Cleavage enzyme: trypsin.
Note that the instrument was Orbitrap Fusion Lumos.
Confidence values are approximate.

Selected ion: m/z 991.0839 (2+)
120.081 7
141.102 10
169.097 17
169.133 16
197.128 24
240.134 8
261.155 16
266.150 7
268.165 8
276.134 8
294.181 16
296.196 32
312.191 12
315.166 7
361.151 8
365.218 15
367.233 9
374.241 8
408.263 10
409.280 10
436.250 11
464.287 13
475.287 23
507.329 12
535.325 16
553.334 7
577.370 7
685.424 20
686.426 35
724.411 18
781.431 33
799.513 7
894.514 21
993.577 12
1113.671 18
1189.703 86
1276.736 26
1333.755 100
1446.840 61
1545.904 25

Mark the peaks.
a2 at 141.102 | b2 at 169.097 | PV-CO internal at 169.133 | PV internal at 197.128 | b3 at 240.134 | PAP internal at 266.150 | APV internal at 268.165 | PPV internal at 294.181 | PVV internal at 296.196 | PAPV internal at 365.218 | APVV internal at 367.233 | a5 at 408.263 | PVVL internal at 409.280 | b5 at 436.250 | PAPVV internal at 464.287 | a6 at 507.329 | b6 at 535.325 | PVVLGS internal at 553.334 | PAPVVL internal at 577.370 | y7 at 724.411 | y8 at 781.431 | y9 at 894.514 | y10 at 993.577 | y12 at 1189.703 | y13 at 1276.736 | y14 at 1333.755 | y15 at 1446.840 | y16 at 1545.904

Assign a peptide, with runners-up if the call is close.
APAPVVLGSPVVLGPPVGQAR
How sure: very high
Also possible: none close

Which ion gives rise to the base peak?
At m/z 1333.755 the ion is y14, which denotes the last 14 residues (GSPVVLGPPVGQAR), charge 1+.

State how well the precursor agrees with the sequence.
Using the theoretical m/z of 991.0833, one obtains an error of +0.6 ppm.